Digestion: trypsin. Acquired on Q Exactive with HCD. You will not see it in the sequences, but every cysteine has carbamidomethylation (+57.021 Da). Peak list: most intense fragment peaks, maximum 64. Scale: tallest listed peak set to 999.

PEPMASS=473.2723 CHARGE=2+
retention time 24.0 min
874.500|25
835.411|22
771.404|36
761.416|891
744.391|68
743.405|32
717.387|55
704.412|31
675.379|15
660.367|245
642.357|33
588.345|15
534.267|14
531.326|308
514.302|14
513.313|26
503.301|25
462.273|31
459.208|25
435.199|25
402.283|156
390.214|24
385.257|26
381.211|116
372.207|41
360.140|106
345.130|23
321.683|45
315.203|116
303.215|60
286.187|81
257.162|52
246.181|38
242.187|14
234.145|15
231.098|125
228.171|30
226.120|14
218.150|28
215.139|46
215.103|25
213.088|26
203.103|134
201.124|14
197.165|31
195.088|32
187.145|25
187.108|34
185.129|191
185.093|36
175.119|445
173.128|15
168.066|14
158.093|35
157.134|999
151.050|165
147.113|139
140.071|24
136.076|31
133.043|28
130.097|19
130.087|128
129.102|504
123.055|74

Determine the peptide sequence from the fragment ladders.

The precursor, m/z 473.2723 with charge state 2+, has neutral mass 944.530 Da.

The y series is read from the C-terminus and starts from water plus a proton (19.018):
y1 175.119: +156.101 = R
y2 303.215: +128.096 = K
y3 402.283: +99.068 = V
y4 531.326: +129.043 = E
y5 660.367: +129.041 = E
y6 761.416: +101.049 = T
y7 874.500: +113.084 = L/I
What remains between the final y ion and the whole peptide (MH+)? 71.04 = A

Peptide: AITEEVKR | calculated mass: 944.529 Da. Note that the steps do not separate L from I.

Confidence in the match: 0.99
Fragment annotation: y1 (175.119), y2 (303.215), y3 (402.283), y4 (531.326), y5 (660.367), y6 (761.416), y6^2+ (381.211), y7 (874.500), b2 (185.129), y1-17 (158.093), y2-17 (286.187), y3-17 (385.257), y4-18 (513.313), y4-17 (514.302), y4-18^2+ (257.162), y5-18 (642.357), y5-18^2+ (321.683), y6-18 (743.405), y6-17 (744.391), y6-18^2+ (372.207), a2 (157.134), internal IT-28 (187.145), internal TE-28 (203.103), internal TE-18 (213.088), internal IT (215.139), internal VK (228.171), internal TE (231.098), internal TEE (360.140), internal TEEV (459.208)